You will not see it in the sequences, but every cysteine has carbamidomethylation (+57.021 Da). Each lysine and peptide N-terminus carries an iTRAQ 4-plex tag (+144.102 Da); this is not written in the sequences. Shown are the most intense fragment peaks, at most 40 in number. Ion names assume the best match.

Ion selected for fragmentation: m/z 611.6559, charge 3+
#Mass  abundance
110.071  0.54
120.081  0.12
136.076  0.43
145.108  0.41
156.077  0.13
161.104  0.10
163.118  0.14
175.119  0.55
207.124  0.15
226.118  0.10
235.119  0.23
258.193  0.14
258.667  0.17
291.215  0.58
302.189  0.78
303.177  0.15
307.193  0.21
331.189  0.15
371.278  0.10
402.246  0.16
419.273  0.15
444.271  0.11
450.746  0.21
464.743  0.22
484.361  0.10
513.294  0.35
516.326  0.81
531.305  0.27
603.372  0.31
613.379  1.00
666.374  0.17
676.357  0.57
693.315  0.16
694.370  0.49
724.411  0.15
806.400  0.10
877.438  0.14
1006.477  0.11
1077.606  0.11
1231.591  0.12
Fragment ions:
110.071 → imm(H)
136.076 → imm(Y)
145.108 → intact tag
207.124 → internal PH-28
226.118 → internal PQ
235.119 → internal PH
258.667 → y3^2
291.215 → y1
307.193 → y4^2
331.189 → b1
402.246 → y2-17
419.273 → y2
444.271 → b2
464.743 → b6^2
513.294 → b3-18
516.326 → y3
531.305 → b3
613.379 → y4
666.374 → a4
676.357 → b4-18
694.370 → b4
724.411 → y5-18
Sequence: WLSYPHYEPPQK
ID confidence: 99%
Close rivals: none
PTMs: only the fixed ones
Elemental formula: C83[13C]6H125N19[15N]2O21
Monoisotopic mass: 1831.9501 Da
Share of listed intensity explained: 68%
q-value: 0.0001
Neutral mass: 1831.946 Da
Stretches of unproven order: P5-H6, Y7-E8

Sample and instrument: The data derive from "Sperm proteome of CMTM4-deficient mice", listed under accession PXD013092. Source species: Mus musculus. Protease used: trypsin. Acquired on Q Exactive.